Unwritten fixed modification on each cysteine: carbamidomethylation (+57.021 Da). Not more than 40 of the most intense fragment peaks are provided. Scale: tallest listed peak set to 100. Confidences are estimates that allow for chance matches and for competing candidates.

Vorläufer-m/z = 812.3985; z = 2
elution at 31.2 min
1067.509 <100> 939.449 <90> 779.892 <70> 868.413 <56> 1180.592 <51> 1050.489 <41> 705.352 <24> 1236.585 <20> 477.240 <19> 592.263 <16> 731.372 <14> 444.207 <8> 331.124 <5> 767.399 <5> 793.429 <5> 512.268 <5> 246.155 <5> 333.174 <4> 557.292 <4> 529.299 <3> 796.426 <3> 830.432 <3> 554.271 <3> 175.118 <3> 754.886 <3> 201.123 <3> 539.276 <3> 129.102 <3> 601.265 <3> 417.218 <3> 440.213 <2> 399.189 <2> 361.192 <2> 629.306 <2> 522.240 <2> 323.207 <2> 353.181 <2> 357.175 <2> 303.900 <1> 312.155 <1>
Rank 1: LSDQLQAYIDNTSR (0.99)
Mods: none; Theoretical neutral mass: 1622.7900 Da; Intensity explained: 72%; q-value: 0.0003; Source protein: methionine--tRNA ligase (PPAR00522_LOCUS8870, A0A7S0UYL9); Location: 239-252
Assigned peaks:
1067.509  y9
939.449  y8
868.413  y7
1180.592  y10
1050.489  y9-NH3
705.352  y6
477.240  y4
592.263  y5
444.207  b4
331.124  internal-SDQ
557.292  b5
529.299  a5
175.118  y1
201.123  b2
539.276  b5-H2O
357.175  internal-DQL

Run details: The sample analysed here came from Polytomella sp. SAG 198.80. Conditions of this sample: strain: SAG 198.80; material: cells; medium: HBP medium with butyrate (1 gC/L); time: exponential growth phase. Digestion protease: trypsin. Measurements were performed with Q Exactive HF as the instrument.